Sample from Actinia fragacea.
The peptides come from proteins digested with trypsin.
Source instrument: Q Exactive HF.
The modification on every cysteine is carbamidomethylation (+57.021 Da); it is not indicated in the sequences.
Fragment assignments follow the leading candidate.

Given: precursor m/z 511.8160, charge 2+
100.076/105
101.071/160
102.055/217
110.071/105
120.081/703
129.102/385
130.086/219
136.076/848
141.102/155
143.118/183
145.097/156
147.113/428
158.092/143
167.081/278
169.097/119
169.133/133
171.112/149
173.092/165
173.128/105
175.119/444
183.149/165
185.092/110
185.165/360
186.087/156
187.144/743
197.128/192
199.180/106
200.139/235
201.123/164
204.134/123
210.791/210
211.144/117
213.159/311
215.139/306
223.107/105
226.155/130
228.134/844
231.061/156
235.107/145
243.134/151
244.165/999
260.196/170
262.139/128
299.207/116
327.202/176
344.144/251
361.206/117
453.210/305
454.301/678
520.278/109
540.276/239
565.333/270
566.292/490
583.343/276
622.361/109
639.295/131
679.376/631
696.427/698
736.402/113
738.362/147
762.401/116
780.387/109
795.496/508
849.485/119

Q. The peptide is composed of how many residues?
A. 10 residues.

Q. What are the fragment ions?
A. {"y1": 147.113, "y2": 244.165, "y4": 454.301, "y5": 583.343, "y6": 696.427, "y7": 795.496, "b3": 228.134, "b4": 327.202, "y1-H2O": 129.102, "y1-NH3": 130.086, "y2-H2O": 226.155, "y5-H2O": 565.333, "a3": 200.139, "a4": 299.207, "E immonium": 102.055}

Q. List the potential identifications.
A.
- GGIVLEPLPK (confidence 0.99)